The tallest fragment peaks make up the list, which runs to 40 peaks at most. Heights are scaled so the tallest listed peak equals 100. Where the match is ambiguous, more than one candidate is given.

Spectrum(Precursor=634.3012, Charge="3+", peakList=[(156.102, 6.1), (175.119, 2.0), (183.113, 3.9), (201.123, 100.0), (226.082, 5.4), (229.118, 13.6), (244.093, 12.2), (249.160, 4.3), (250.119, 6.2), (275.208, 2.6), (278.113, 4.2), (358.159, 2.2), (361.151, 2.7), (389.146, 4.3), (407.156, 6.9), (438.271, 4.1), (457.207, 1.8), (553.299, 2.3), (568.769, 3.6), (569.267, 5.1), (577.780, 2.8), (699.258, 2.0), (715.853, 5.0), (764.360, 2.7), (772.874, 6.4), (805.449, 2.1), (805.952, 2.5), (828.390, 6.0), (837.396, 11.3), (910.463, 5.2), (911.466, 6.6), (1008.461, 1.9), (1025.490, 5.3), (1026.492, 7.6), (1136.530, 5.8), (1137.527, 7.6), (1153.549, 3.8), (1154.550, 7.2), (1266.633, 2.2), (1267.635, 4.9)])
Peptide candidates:
1. DIENYIQDGK(cam)DDYKK: likely, 65%
2. DIENYIQDGKD(cam)DYKK: unlikely, 5%
3. another sequence or form: unlikely, 30%
Assigned peaks (top candidate): 275.208 is y2, 438.271 is y3, 553.299 is y4, 910.463 is y7, 1025.490 is y8, 1153.549 is y9, 1266.633 is y10, 229.118 is b2, 358.159 is b3, 1008.461 is y8-NH3, 1136.530 is y9-NH3, 568.769 is y9-NH3++, 201.123 is a2, 226.082 is EN-H2O internal, 244.093 is EN internal, 250.119 is NY-CO internal, 278.113 is NY internal, 389.146 is ENY-H2O internal, 407.156 is ENY internal, 569.267 is y9-NH3++ M+1, 1137.527 is y9-NH3 M+1

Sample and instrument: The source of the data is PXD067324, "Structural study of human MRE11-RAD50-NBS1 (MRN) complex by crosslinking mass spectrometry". Material from Homo sapiens was analysed. Recorded for this sample: material: purified recombinant MRN complex with ATM and DNA; strain: Expi293F (expression host); treatment: BS3 crosslinking with 80 bp dsDNA, ATP and ATM; extract: in-gel trypsin digest. Proteolytic enzyme: trypsin. The measurements were made on Orbitrap Exploris 480. Multiply charged fragments may be listed at their singly charged m/z, since the data were charge-deconvoluted.